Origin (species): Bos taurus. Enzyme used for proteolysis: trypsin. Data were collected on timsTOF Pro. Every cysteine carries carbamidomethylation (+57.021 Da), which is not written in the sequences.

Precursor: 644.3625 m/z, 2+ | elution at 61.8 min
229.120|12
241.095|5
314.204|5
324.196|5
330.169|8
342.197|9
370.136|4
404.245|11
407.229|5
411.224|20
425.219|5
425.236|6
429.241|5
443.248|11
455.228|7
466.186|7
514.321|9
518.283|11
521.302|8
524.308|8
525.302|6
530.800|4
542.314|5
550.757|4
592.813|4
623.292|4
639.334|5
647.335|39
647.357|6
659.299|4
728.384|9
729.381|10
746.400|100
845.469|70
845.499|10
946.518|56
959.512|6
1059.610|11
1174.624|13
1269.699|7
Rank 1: LDLTVVENGSLK
Reliability: confident, 99%
Modified residues: none; Formula: C56H98N14O20; Precursor mass error: +1.8 ppm; Bond coverage: 7 of 11; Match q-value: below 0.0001; Protein's organism: Bos taurus; Observed mass: 1286.710 Da; Stretches of unproven order: E7-N8, G9-K12
Ions assigned:
229.120 b2
314.204 a3
324.196 b3-H2O
342.197 b3
404.245 y4
425.236 b4-H2O
443.248 b4
514.321 a5
521.302 y10-H2O++
524.308 b5-H2O
542.314 b5
647.335 y6
728.384 y7-H2O
729.381 y7-NH3
746.400 y7
845.469 y8
946.518 y9
1059.610 y10
1174.624 y11